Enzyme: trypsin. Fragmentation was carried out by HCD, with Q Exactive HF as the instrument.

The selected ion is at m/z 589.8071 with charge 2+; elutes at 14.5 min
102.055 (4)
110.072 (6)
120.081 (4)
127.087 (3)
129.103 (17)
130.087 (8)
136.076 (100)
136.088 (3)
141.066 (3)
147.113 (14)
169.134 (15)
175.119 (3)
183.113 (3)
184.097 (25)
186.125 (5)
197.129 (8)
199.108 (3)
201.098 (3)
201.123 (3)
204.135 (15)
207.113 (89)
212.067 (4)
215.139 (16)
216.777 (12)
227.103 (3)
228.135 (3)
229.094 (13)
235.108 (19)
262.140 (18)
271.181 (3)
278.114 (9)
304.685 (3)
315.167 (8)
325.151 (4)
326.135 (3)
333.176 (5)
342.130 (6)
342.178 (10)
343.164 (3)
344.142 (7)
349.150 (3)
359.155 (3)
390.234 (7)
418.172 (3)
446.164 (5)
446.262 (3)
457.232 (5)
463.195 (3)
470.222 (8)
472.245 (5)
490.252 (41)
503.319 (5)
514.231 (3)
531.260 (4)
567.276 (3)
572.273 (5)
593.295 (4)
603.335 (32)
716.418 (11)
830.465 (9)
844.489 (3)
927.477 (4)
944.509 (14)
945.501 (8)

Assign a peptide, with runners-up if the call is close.
AYNNLIK(succ)DK - 99%

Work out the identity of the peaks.
ion	m/z
y(1)	147.113
y(2)	262.140
y(3)	490.252
y(4)	603.335
y(5)	716.418
y(6)	830.465
y(7)	944.509
b(2)	235.108
b(3)	349.150
b(4)	463.195
y(1)-H2O	129.103
y(1)-NH3	130.087
y(3)-H2O	472.245
y(7)-NH3	927.477
b(4)-NH3	446.164
a(2)	207.113
internal-NN-CO	201.098
internal-NL	228.135
internal-NN	229.094
internal-YN	278.114
internal-NNL	342.178
internal-IK(succ)D	457.232
immonium Y	136.076

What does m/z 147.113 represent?
The identity of the m/z 147.113 peak is y(1): the last residue (K), charge 1+.